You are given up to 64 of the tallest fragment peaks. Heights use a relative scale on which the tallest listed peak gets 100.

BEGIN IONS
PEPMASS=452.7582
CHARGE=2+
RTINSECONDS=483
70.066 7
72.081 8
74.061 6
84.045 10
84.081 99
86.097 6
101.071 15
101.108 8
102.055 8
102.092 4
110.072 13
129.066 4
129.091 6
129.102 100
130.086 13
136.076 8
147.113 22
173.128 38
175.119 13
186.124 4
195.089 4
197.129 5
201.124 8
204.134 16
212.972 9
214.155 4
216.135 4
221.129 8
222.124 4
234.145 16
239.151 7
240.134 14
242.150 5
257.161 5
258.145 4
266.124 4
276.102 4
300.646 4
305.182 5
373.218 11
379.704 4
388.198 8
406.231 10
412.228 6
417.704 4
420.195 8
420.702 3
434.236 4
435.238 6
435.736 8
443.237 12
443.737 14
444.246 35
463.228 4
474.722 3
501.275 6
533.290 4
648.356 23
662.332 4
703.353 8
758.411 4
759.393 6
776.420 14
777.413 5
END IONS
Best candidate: KQLETASK - secure, 99%
Mass error: -0.8 ppm
Explained intensity: 59%
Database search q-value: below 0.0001
Protein match: Peroxisomal bifunctional enzyme (EHHADH, A0AAA9SND8)
Taxon: Bos taurus
Measured neutral mass: 903.502 Da
Matched peaks: 147.113 (y1), 234.145 (y2), 305.182 (y3), 406.231 (y4), 648.356 (y6), 776.420 (y7), 257.161 (b2), 758.411 (b7), 379.704 (b7++), 129.102 (y1-H2O), 130.086 (y1-NH3), 216.135 (y2-H2O), 759.393 (y7-NH3), 239.151 (b2-H2O), 240.134 (b2-NH3), 101.108 (a1), 444.246 (p-NH3++), 74.061 (immonium T), 84.045 (immonium E-H2O), 84.081 (immonium K-NH3), 86.097 (immonium L/I), 101.071 (immonium Q), 102.055 (immonium E)

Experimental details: Sampled organism(s): Bos taurus. Conditions of this sample: strain: German Holstein; material: kidney cortex and medulla; medium: total mixed ration, 15% crude protein. For digestion, trypsin was used. Instrument used: Q Exactive HF.